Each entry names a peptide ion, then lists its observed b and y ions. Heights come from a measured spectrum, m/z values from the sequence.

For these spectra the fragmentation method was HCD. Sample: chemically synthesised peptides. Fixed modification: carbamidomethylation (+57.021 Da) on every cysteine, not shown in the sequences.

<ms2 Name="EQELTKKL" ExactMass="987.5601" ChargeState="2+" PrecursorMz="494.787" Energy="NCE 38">
<mz>260.20 489.34 388.29 258.11 602.42 731.47 132.10 429.24 387.15 857.47 301.72</mz>
<intensity>100 45 42 27 26 24 21 14 11 9 3</intensity>
<ann>"y2" "y4" "y3" "b2" "y5" "y6" "y1" "b7^2" "b3" "b7" "y5^2"</ann>
</ms2>

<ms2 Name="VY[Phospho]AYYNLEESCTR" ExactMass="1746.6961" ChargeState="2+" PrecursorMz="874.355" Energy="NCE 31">
<mz>414.14 1171.50 343.11 1008.44 781.31 1405.61 577.21 1334.57 894.40 652.27 523.23 175.12 436.20 740.27 276.17 967.40 854.31 1648.63</mz>
<intensity>100 97 93 87 59 49 44 43 37 35 27 9 8 6 5 5 4 2</intensity>
<ann>"b3" "y9" "b2" "y8" "y6" "y11" "b4" "y10" "y7" "y5" "y4" "y1" "y3" "b5" "y2" "b7" "b6" "y12"</ann>
</ms2>

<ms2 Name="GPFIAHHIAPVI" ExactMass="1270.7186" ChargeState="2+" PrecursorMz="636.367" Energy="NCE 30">
<mz>944.51 328.22 472.76 521.29 873.47 570.82 760.39 399.26 302.15 857.50 623.33 231.17 786.46 155.08 132.10 437.24 970.58 1140.63 380.70 649.40 1117.65</mz>
<intensity>100 73 55 44 30 29 27 14 12 11 10 9 8 6 5 5 4 4 3 3 3</intensity>
<ann>"b9" "y3" "b9^2" "b10^2" "b8" "b11^2" "b7" "y4" "b3" "y8" "b6" "y2" "y7" "b2" "y1" "b8^2" "y9" "b11" "b7^2" "y6" "y10"</ann>
</ms2>

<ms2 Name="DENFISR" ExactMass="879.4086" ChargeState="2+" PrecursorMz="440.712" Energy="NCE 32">
<mz>636.35 262.15 522.30 375.24 245.08 175.12 359.12</mz>
<intensity>100 64 54 52 40 25 13</intensity>
<ann>"y5" "y2" "y4" "y3" "b2" "y1" "b3"</ann>
</ms2>

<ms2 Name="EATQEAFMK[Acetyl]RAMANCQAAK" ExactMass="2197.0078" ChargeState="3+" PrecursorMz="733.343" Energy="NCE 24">
<mz>820.40 884.92 784.88 711.34 948.95 999.47 560.77 645.82 762.36 147.11 964.43 201.09 691.32 559.24</mz>
<intensity>100 94 55 39 39 31 17 17 10 9 9 4 4 3</intensity>
<ann>"y14^2" "y15^2" "y13^2" "y12^2" "y16^2" "y17^2" "y10^2" "y11^2" "y7" "y1" "y9" "b2" "y6" "b5"</ann>
</ms2>